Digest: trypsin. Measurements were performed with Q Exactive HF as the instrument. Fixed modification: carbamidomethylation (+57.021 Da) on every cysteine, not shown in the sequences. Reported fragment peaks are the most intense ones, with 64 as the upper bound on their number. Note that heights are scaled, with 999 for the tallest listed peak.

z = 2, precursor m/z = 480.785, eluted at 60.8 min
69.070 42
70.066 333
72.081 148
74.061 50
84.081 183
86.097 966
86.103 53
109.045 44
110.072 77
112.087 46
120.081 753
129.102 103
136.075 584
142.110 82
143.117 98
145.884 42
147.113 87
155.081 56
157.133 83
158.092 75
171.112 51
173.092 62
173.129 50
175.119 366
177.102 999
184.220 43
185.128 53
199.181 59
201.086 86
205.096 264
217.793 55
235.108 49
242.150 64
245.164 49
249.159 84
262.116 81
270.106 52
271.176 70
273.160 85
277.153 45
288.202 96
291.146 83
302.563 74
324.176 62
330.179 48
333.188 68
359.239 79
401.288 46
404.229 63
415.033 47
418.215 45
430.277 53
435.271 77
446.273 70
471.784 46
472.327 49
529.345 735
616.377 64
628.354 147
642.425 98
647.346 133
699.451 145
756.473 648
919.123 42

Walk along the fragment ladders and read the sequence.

The uncharged mass of the precursor at m/z 480.785 (2+) is 959.555 Da.

y series, C-terminal end first, starting from the mass of water plus a proton (19.018):
y1 175.119: +156.101 = R
y2 288.202: +113.083 = L/I
y3 401.288: +113.086 = L/I
y4 472.327: +71.039 = A
y5 529.345: +57.018 = G
y6 642.425: +113.080 = L/I
y7 699.451: +57.026 = G
y8 756.473: +57.022 = G
From the last y ion to the intact peptide (MH+): 204.09 = maybe F + G; order not shown

The b-ion series, read from the N-terminus, with a start of 1.007 (one proton):
b2 205.096: +204.089 = maybe F + G; order not shown
b3 262.116: +57.020 = G

So far the sequence reads [204.089]GGLGALLR, with masses in place of the unread parts. L = Leu or Ile.

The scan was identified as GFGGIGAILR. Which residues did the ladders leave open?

- GF: calculated 204.090, observed 204.089
Whole peptide: calculated 959.555 Da, measured 959.555.

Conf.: confident, 99%
Identified fragments:
a2: 177.102
L/I immonium: 86.097
F immonium: 120.081
y5: 529.345
y8: 756.473
y1: 175.119
b2: 205.096
y7: 699.451
y6: 642.425
int GI-CO: 143.117
y2: 288.202
int AI-CO: 157.133
b3: 262.116
y1-NH3: 158.092
y2-NH3: 271.176
int IGA: 242.150
int AI: 185.128
int GI: 171.112
y4: 472.327
y3: 401.288
R-NH3 immonium: 112.087
precursor-H2O(2+): 471.784